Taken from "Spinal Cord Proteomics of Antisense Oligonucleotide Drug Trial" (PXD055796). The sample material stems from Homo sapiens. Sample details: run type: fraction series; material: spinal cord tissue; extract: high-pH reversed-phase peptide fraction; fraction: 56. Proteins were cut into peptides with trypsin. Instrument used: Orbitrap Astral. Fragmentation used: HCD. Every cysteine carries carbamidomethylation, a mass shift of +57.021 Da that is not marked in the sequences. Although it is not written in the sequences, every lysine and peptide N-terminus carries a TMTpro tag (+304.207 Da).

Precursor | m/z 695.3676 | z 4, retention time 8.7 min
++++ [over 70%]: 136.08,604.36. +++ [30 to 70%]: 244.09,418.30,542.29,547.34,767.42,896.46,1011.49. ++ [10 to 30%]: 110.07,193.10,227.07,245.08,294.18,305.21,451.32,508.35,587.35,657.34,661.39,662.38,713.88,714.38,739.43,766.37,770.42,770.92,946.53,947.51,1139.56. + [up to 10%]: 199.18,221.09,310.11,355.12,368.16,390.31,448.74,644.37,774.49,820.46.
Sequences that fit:
#1 IEGYEDQVLITEHGDLGN[-17.0265]GK: favoured, 75%
#2 none of these: outside chance, 25%
Peak labels:
110.07: imm(H)
136.08: imm(Y)
193.10: int GY-CO
221.09: int GY
227.07: int ED-H2O
244.09: int DQ
245.08: int ED
305.21: tag ion
310.11: int HGD
368.16: int TEH
390.31: a1
418.30: b1
451.32: y1
508.35: y2
547.34: b2
587.35: y3-H2O
604.36: b3
644.37: y4-H2O
662.38: y4
714.38: y11++
739.43: a4
767.42: b4
770.92: y12++
820.46: y13++
896.46: b5
947.51: y7
1011.49: b6
1139.56: b7